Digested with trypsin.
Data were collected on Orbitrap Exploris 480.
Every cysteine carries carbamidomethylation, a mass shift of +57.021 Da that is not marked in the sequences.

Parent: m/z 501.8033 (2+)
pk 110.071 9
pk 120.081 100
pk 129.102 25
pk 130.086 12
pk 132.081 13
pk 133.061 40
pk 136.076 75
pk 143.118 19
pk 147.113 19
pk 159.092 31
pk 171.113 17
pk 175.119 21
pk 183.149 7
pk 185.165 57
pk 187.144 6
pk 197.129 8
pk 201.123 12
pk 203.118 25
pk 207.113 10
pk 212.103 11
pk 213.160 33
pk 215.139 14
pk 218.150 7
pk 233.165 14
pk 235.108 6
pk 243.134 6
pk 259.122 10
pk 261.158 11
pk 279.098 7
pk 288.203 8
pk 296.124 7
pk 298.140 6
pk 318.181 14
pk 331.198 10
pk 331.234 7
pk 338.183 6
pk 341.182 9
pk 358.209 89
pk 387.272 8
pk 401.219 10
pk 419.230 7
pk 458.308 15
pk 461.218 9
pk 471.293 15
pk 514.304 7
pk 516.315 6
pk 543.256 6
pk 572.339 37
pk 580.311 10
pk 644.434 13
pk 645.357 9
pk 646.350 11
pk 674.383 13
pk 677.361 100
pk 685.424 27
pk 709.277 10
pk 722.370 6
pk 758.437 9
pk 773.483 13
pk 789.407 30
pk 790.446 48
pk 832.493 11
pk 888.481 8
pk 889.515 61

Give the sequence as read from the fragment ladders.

A neutral mass of 1001.592 Da follows from the precursor at m/z 501.8033 with charge 2+.

We read the y series from the C-terminus, starting from water plus a proton (19.018):
y1 147.113: +128.095 = K
y2 261.158: +114.045 = N
y3 358.209: +97.051 = P
y4 471.293: +113.084 = L/I
y5 572.339: +101.046 = T
y6 685.424: +113.085 = L/I
y7 832.493: +147.069 = F
y8 889.515: +57.022 = G
The last y ion falls 113.08 short of MH+, which corresponds to L/I

Reading from the N-terminal end, the b series starts at a proton (1.007):
b2 171.113: +170.106 = a mass that would fit A + V, or G + L/I
b3 318.181: +147.068 = F

The peptide in the match is IGFITLPNK, at 1001.591 Da by calculation. The ladders do not distinguish L from I.

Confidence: firm, 99%
Ions assigned: 120.08 imm F; 129.10 y1-H2O; 130.09 y1-NH3; 143.12 a2; 147.11 y1; 171.11 b2; 261.16 y2; 318.18 b3; 341.18 y3-NH3; 358.21 y3; 419.23 int GFIT; 471.29 y4; 514.30 b5-H2O; 572.34 y5; 685.42 y6; 832.49 y7; 889.52 y8